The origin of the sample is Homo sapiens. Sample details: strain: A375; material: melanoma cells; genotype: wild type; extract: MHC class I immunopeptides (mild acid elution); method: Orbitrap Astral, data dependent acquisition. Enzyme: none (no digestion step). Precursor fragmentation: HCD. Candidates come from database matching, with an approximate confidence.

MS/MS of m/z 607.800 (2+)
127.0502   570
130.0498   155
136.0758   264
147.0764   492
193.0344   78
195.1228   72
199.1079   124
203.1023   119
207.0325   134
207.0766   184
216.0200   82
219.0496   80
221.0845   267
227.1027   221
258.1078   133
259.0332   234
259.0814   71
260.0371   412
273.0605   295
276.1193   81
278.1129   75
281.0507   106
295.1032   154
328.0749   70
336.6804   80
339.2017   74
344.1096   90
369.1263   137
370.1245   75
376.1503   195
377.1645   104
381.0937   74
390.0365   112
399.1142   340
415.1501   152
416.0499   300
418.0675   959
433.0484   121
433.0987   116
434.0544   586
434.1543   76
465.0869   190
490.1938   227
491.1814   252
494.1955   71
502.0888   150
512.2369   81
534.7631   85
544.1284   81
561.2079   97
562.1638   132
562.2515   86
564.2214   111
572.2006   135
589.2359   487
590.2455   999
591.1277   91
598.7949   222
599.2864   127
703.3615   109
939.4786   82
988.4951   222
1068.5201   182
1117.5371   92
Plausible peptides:
1. PEGDLGKEIEQ (99%)
PTMs: none | Elemental formula: C51H83N13O21 | Calculated monoisotopic mass: 1213.5826 Da | Backbone bonds with an ion: 5 of 10 | Neutral mass: 1213.585 Da | Stretches of unproven order: G3-L5, G6-I9
Annotation: y1-17 = 130.0498 | y1 = 147.0764 | a2 = 199.1079 | b2 = 227.1027 | y2-18 = 258.1078 | y2 = 276.1193 | b5 = 512.2369 | b10^2 = 534.7631 | p-18^2 = 598.7949 | p-17^2 = 599.2864 | y6 = 703.3615 | b9 = 939.4786 | y9 = 988.4951 | b10 = 1068.5201 | y10 = 1117.5371